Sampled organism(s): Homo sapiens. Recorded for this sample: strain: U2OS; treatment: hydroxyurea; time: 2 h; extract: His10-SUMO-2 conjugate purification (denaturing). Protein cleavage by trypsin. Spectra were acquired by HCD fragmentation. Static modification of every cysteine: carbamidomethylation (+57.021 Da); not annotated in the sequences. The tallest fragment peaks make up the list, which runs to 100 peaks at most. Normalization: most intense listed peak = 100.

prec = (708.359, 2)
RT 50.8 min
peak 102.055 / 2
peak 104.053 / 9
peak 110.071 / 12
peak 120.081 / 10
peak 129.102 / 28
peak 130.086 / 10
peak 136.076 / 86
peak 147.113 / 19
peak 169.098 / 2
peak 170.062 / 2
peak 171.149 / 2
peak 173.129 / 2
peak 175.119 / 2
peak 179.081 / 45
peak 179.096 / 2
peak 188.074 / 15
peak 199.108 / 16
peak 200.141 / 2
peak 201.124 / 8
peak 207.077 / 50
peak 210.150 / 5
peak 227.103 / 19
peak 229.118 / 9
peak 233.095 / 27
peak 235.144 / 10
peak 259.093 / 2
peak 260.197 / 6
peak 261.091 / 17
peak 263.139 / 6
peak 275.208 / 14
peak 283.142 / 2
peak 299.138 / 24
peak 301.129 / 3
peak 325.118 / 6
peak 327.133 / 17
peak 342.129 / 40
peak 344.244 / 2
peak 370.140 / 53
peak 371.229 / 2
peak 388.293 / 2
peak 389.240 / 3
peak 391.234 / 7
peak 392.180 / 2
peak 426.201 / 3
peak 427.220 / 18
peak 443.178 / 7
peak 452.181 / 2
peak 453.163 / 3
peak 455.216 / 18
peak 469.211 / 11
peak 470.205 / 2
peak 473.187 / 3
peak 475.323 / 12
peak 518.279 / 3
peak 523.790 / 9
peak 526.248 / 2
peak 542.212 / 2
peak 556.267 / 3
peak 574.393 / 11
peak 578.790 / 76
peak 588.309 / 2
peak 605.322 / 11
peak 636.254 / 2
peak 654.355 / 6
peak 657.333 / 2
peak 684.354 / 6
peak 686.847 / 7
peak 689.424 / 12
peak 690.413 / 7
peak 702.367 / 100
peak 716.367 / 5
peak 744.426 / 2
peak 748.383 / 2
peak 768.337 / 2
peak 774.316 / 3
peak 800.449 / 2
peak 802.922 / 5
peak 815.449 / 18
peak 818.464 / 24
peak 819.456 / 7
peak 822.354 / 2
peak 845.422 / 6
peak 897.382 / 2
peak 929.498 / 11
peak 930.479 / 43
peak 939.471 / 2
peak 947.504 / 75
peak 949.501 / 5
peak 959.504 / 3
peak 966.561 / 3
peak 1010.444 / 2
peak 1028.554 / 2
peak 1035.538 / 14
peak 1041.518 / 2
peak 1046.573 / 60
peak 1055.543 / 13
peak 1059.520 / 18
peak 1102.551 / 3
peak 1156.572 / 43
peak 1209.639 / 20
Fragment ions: 147.113 y1 | 275.208 y2 | 388.293 y3 | 475.323 y4 | 574.393 y5 | 689.424 y6 | 818.464 y7 | 947.504 y8 | 1046.573 y9 | 523.790 y9^2 | 1209.639 y10 | 605.322 y10^2 | 207.077 b1 | 370.140 b2 | 469.211 b3 | 129.102 y1-H2O | 130.086 y1-NH3 | 800.449 y7-H2O | 929.498 y8-H2O | 930.479 y8-NH3 | 1028.554 y9-H2O | 179.081 a1 | 173.129 int(SI-CO) | 201.124 int(SI) | 229.118 int(VE) | 235.144 int(YV-CO) | 259.093 int(EE) | 263.139 int(YV) | 392.180 int(YVE) | 473.187 int(VEED) | 102.055 Imm-E | 136.076 Imm-Y
ID: (carb)-YYVEEDVSIKK
Match confidence: confident, 99%
Molecular formula: C64H98N14O22
Cleavages seen: 10 of 10
Protein match: Zinc finger and BTB domain-containing protein 1 (ZBTB1, Q9Y2K1)
Residues: 372-382
Protein's organism: Homo sapiens
Neutral mass: 1414.703 Da
Residues the ladder does not order: none
Likely co-fragmented peptide: MEPEDIPTDELK/2 at m/z 708.83, with 260.197 y2 | 261.091 b2 | 389.240 y3 | 702.367 y6 | 815.449 y7 | 1059.520 y9 | 1156.572 y10